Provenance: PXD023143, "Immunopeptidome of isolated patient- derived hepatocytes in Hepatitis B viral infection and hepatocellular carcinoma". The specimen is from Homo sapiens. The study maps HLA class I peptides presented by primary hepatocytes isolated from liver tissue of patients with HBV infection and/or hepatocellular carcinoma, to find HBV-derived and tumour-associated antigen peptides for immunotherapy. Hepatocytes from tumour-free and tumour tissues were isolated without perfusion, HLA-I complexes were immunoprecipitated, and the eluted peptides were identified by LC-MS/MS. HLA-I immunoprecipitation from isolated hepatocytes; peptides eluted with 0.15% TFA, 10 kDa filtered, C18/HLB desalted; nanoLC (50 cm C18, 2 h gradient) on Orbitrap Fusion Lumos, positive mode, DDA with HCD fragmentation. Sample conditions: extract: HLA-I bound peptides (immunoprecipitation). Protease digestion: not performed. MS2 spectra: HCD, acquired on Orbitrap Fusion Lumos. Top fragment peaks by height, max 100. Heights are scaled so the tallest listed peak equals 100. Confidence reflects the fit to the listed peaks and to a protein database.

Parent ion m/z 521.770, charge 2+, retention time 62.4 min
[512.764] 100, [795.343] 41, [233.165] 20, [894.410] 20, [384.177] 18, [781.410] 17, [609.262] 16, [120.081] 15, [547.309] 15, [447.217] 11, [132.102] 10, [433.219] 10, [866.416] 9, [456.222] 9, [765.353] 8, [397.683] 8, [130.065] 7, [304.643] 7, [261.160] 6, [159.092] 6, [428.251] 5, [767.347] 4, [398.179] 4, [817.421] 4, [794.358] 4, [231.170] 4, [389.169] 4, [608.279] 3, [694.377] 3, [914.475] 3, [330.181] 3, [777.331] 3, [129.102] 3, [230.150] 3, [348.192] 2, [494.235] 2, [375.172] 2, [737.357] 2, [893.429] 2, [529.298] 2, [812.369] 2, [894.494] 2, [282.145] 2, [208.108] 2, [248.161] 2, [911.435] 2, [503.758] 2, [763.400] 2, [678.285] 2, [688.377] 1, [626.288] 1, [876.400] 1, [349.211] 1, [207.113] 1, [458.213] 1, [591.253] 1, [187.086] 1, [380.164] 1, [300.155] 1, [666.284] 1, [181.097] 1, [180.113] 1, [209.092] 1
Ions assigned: 132.10: y1+, 231.17: y2+, 688.38: y5+, 817.42: y6+, 914.48: y7+, 626.29: b5+, 812.37: b6+, 911.44: b7+, 456.22: b7++, 208.11: b2-H2O+, 209.09: b2-NH3+, 494.24: b4-NH3+, 608.28: b5-H2O+, 609.26: b5-NH3+, 304.64: b5-H2O++, 794.36: b6-H2O+, 795.34: b6-NH3+, 397.68: b6-H2O++, 398.18: b6-NH3++, 893.43: b7-H2O+, 894.41: b7-NH3+, 447.22: b7-H2O++, 512.76: precursor-H2O++, 458.21: int RDW, 159.09: imm. W
ID: QPERDWVL
Est. probability: 99%
Calculated monoisotopic mass: 1041.5243 Da
Matched intensity: 59%
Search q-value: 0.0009
Source protein: Probable ATP-dependent RNA helicase DDX17 (DDX17, Q92841)
Order taken from the database: R4-D5